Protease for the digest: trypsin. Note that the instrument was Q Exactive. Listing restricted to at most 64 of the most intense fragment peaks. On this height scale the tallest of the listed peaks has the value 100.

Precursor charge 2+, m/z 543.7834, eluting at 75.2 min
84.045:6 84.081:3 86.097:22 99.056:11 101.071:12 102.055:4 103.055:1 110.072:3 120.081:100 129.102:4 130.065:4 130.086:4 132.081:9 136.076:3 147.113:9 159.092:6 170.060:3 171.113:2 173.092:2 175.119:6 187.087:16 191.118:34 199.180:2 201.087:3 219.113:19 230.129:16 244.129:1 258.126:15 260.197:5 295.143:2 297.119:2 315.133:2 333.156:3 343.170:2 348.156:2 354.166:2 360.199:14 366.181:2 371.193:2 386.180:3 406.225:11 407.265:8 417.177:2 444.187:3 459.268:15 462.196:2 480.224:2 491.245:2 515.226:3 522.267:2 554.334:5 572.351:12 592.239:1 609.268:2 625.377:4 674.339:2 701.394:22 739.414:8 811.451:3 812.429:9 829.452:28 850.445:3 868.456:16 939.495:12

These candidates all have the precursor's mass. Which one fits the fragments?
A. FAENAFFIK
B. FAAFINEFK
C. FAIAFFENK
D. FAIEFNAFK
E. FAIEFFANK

FAENAFFIK, choice A. For the b and y ions, the match counts are 11 for A, 4 for B, 4 for C, 4 for D and 4 for E.

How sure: 0.99
Peak identities: 147.113 -> y(1), 260.197 -> y(2), 407.265 -> y(3), 554.334 -> y(4), 625.377 -> y(5), 739.414 -> y(6), 868.456 -> y(7), 939.495 -> y(8), 219.113 -> b(2), 348.156 -> b(3), 462.196 -> b(4), 129.102 -> y(1)-H2O, 130.086 -> y(1)-NH3, 850.445 -> y(7)-H2O, 444.187 -> b(4)-H2O, 515.226 -> b(5)-H2O, 191.118 -> a(2), 173.092 -> int AE-CO, 201.087 -> int AE, 295.143 -> int FF, 297.119 -> int AEN-H2O, 315.133 -> int AEN, 333.156 -> int NAF, 366.181 -> int AFF, 480.224 -> int NAFF, 84.045 -> immonium E-H2O, 84.081 -> immonium K-NH3, 86.097 -> immonium L/I, 102.055 -> immonium E, 120.081 -> immonium F